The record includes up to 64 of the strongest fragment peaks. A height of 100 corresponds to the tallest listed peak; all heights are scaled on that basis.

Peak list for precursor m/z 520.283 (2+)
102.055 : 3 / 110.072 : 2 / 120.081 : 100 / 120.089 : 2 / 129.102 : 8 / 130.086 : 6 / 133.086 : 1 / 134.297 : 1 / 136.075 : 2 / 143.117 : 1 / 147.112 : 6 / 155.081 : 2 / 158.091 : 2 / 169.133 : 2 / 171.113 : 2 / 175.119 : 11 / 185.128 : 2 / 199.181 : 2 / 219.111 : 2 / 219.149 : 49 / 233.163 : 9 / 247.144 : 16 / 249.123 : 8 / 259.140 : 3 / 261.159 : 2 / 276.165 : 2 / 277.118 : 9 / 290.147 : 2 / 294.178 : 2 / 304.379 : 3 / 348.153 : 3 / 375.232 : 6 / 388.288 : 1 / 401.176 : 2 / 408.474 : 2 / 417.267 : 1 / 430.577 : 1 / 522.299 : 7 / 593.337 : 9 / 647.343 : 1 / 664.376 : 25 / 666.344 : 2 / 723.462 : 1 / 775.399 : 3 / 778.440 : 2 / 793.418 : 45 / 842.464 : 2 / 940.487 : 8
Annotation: 175.119 (y1), 276.165 (y2), 375.232 (y3), 522.299 (y4), 593.337 (y5), 664.376 (y6), 793.418 (y7), 940.487 (y8), 247.144 (b2), 158.091 (y1-NH3), 259.140 (y2-NH3), 647.343 (y6-NH3), 775.399 (y7-H2O), 219.149 (a2), 219.111 (internal AF), 249.123 (internal FE-CO), 277.118 (internal FE), 290.147 (internal AAF), 348.153 (internal FEA), 102.055 (imm(E)), 120.081 (imm(F))
ID: VFEAAFVTR, 0.99
Chemical formula: C49H74N12O13 | Theoretical neutral mass: 1038.5498 Da | Explained intensity: 82% | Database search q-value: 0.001 | Protein match: Thioredoxin domain-containing protein (PCOR1329_LOCUS47459, A0ABN9UCW4) | Measured neutral mass: 1038.551 Da

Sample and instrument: The sample was sourced from Prorocentrum donghaiense. Proteolytic enzyme: trypsin. Tandem mass spectra were obtained on Q Exactive HF by means of HCD fragmentation.